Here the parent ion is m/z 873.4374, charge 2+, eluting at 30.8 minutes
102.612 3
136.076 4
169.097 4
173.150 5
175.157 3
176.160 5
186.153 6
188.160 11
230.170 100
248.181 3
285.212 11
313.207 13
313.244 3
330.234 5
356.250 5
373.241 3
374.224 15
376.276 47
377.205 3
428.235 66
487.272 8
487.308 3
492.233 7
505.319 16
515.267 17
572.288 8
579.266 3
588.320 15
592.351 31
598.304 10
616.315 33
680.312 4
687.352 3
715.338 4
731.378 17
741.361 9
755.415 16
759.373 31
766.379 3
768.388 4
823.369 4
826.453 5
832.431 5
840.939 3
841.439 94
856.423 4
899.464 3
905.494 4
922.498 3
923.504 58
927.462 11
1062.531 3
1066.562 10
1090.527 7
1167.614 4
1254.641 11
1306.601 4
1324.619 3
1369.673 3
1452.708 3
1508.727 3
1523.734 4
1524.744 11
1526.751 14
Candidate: (tmt)-M(ox)DSTE(me)PAYSEK(tmt)
Estimated probability: 90%
Modified residues: a TMT 6/10/11-plex tag on the N-terminus, oxidation on M1, methylation on E5 and a TMT 6/10/11-plex tag on K11 | Monoisotopic mass: 1744.8595 Da | Intensity explained: 72% | Bonds covered: 10 of 10 | Protein: Elongation factor 1-alpha 2 (Eef1a2, P62631) | Residues: 155-165 | Taxon: Mus musculus | Order not fixed by the main ion series: none
Labelled peaks: 376.276 y1 | 505.319 y2 | 592.351 y3 | 755.415 y4 | 826.453 y5 | 923.504 y6 | 1066.562 y7 | 1167.614 y8 | 1254.641 y9 | 1369.673 y10 | 377.205 b1 | 492.233 b2 | 579.266 b3 | 680.312 b4 | 823.369 b5 | 487.308 y2-H2O | 905.494 y6-H2O | 428.235 b2-CH4SO | 515.267 b3-CH4SO | 616.315 b4-CH4SO | 759.373 b5-CH4SO | 856.423 b6-CH4SO | 927.462 b7-CH4SO | 1090.527 b8-CH4SO | 1306.601 b10-CH4SO | 841.439 precursor-CH4SO^2 | 136.076 Y immonium | 230.170 whole tag

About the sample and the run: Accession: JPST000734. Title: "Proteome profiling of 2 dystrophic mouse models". Derived from Mus musculus. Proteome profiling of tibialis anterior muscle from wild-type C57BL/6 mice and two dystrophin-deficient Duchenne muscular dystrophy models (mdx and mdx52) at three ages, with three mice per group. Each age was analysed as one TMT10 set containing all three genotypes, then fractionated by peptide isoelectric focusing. The sample: strain: C57BL/6 background; material: tibialis anterior muscle; health: mixed: healthy and Duchenne muscular dystrophy models; time: 16 weeks of age; multiplexed genotypes: wild type, mdx, mdx52 (3 mice each); fraction: IEF fraction 34. Digestion protease: trypsin. Fragmentation was carried out by HCD, with Q Exactive as the instrument.